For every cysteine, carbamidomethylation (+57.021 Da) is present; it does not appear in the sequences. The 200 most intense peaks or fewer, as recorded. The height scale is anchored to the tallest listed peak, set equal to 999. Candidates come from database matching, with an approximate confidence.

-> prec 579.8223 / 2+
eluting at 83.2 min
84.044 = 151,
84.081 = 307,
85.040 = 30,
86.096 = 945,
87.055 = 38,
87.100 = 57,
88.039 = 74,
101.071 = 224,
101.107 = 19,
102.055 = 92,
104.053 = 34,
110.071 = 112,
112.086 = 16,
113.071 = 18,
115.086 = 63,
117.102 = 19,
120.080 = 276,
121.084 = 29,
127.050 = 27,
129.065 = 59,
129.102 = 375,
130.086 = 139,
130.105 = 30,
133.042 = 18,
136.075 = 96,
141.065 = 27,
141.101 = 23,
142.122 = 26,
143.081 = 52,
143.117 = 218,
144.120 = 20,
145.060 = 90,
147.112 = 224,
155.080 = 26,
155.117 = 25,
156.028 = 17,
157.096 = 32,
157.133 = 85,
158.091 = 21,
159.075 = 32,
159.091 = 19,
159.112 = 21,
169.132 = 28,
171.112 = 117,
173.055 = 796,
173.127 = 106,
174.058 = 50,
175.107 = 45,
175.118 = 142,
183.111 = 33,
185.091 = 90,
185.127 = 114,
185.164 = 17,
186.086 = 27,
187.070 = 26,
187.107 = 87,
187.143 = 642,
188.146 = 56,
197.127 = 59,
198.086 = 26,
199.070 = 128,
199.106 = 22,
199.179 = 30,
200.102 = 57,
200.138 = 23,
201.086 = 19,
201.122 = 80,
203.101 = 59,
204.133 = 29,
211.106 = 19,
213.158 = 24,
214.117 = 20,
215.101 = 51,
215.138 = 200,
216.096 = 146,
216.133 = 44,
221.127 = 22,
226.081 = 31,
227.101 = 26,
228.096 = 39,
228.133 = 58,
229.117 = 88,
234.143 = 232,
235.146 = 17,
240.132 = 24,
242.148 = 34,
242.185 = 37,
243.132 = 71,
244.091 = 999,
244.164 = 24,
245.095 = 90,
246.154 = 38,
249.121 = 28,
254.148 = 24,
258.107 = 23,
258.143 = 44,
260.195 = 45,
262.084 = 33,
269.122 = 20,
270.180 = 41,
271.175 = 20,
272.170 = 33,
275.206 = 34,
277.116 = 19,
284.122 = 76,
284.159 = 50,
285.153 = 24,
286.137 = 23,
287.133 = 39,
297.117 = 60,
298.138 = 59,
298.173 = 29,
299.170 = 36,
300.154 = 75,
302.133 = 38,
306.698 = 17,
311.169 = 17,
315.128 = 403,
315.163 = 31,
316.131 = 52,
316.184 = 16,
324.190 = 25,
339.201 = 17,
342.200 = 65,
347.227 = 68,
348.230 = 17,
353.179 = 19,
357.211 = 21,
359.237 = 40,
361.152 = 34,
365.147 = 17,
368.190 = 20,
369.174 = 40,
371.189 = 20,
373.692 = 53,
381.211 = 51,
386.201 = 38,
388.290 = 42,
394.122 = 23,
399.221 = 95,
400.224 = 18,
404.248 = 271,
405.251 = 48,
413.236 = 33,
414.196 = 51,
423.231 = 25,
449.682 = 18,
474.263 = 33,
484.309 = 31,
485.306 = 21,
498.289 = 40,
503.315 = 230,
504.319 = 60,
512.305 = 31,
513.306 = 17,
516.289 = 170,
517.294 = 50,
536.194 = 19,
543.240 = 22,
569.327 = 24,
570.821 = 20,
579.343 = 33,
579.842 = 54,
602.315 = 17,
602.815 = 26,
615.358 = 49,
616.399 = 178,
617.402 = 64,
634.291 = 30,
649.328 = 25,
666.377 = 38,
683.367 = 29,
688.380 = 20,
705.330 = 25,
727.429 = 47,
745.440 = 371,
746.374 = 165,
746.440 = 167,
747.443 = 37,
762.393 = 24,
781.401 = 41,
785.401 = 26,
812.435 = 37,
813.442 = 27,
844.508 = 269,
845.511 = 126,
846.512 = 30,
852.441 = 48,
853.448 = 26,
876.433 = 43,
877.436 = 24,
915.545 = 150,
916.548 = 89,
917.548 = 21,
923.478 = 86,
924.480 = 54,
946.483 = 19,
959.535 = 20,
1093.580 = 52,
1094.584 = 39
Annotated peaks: 244.091 [b3], 86.096 [imm L/I], 173.055 [b2], 315.128 [b4], 129.102 [y1-18], 745.440 [y7], 84.081 [imm K-17], 404.248 [y4], 844.508 [y8], 234.143 [y2], 503.315 [y5], 147.112 [y1], 101.071 [int. GA-28], 143.117 [int. AV-28], 215.138 [int. EI-28], 616.399 [y6], 746.440 [y7 iso1], 84.044 [imm E-18], 915.545 [y9], 216.096 [a3], 130.086 [y1-17], 845.511 [y8 iso1], 171.112 [int. AV], 173.127 [int. LS-28], 399.221 [int. EIVG], 102.055 [imm E], 145.060 [a2], 245.095 [b3 iso1], 916.548 [y9 iso1], 229.117 [int. VE], 201.122 [int. LS], 300.154 [int. AVE], 88.039 [a1], 243.132 [int. EI], 347.227 [y3], 342.200 [int. VEI], 617.402 [y6 iso1], 115.086 [int. AA-28], 504.319 [y5 iso1], 297.117 [b4-18], 129.065 [int. GA], 200.102 [int. GAA], 87.100 [imm L/I iso1], 316.131 [b4 iso1], 143.081 [int. AA], 414.196 [b5], 174.058 [b2 iso1], 405.251 [y4 iso1], 727.429 [y7-18], 216.133 [y2-18], 258.143 [int. GLS], 270.180 [int. IVG], 287.133 [a4], 386.201 [a5], 747.443 [y7 iso2], 299.170 [int. GAAV], 242.148 [int. AAV], 183.111 [int. LS-18], 413.236 [int. AVEI], 157.096 [int. VG], 226.081 [b3-18], 130.105 [y1-18 iso1], 846.512 [y8 iso2], 324.190 [int. VEI-18], 240.132 [int. GLS-18], 213.158 [int. IV], 543.240 [b6], 357.211 [int. VGLS], 485.306 [y5-18], 917.548 [y9 iso2], 144.120 [int. AV-28 iso1], 371.189 [int. AAVE], 101.107 [imm K], 211.106 [int. VE-18], 400.224 [int. EIVG iso1], 185.164 [int. IV-28], 235.146 [y2 iso1], 348.230 [y3 iso1]
Interpretation: DGAAVEIVGLSK 99%
Formula: C50H87N13O18 | Monoisotopic mass: 1157.6292 Da | Mass error: +0.7 ppm | Share of listed intensity explained: 64% | Bonds covered: 10 of 11 | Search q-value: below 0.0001 | Source protein: Glycogen debranching enzyme (AGL, A0A671UFB2) | Neutral mass: 1157.630 Da | Residues the ladder does not order: D1-G2

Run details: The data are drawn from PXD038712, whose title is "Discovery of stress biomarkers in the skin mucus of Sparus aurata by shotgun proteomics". The sample was obtained from Sparus aurata. The sample: material: skin mucus; treatment: hypoxia. Protease used: trypsin. What were the spectra measured on? Q Exactive.